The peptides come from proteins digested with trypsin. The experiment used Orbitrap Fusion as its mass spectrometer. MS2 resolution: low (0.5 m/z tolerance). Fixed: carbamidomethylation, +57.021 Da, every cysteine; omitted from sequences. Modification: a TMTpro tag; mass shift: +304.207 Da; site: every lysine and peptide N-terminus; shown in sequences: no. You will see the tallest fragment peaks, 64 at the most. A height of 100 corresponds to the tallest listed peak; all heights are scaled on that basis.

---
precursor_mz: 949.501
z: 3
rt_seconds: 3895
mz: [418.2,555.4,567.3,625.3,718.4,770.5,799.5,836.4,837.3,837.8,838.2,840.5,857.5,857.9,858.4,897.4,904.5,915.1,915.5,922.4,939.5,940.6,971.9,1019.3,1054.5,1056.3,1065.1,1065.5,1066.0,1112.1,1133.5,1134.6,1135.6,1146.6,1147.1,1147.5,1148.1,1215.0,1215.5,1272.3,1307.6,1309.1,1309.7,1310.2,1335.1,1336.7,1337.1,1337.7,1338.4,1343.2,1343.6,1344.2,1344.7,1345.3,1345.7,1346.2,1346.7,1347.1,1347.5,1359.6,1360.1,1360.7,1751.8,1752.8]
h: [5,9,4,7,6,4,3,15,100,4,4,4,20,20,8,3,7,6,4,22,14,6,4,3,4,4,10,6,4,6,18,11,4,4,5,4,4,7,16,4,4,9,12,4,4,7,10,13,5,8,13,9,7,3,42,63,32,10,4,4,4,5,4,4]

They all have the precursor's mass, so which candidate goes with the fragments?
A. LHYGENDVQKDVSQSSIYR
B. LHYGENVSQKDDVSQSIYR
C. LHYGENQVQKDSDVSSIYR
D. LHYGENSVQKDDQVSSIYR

A, i.e. LHYGENDVQKDVSQSSIYR.

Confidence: almost certain
Peak annotations: 837.3 is b17+++ | 922.4 is y8-NH3+ | 857.9 is y12++ | 1133.5 is b7+ | 939.5 is y8+ | 1343.6 is b9-NH3+ | 1134.6 is b7+ 13C | 1337.1 is b18++ | 1065.1 is y16++ | 555.4 is b2+ | 625.3 is y5+ | 904.5 is b5+ | 1215.0 is y18++ | 915.1 is y13++ | 718.4 is b3+ | 940.6 is y8+ 13C | 418.2 is b1+ | 1360.7 is b9+ | 567.3 is b7++ | 1054.5 is y9+ | 971.9 is y14++ | 840.5 is y7+